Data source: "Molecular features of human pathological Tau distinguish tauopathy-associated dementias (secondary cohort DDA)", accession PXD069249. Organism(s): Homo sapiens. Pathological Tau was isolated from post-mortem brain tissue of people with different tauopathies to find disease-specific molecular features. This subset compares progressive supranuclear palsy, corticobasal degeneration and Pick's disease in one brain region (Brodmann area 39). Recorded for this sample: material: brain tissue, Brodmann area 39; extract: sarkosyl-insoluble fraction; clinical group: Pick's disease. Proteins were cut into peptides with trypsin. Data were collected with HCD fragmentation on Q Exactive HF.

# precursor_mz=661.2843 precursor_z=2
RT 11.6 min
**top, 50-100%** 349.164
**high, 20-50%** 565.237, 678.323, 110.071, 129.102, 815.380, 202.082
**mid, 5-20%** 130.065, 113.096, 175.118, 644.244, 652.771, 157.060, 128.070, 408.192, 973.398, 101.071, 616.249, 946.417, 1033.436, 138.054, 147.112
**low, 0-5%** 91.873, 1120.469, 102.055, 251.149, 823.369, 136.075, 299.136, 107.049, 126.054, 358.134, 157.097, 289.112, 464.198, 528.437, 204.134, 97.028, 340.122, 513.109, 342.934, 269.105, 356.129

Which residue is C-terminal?
Arginine, written R.

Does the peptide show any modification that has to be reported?
Modified: yes (propionamide on C10).

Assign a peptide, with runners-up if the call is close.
{"SNSSMHITDC(pam)R": "99%"}

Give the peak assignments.
175.118 y1
349.164 y2
464.198 y3
565.237 y4
678.323 y5
815.380 y6
408.192 y6++
946.417 y7
1033.436 y8
1120.469 y9
202.082 b2
289.112 b3
644.244 b6
973.398 b9
358.134 b4-H2O
616.249 a6
652.771 p-NH3++
251.149 internal-HI
269.105 internal-MH
110.071 immonium H

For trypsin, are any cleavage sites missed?
None.

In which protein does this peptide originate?
Ribonuclease pancreatic (RNASE1, P07998), residues 103 to 113.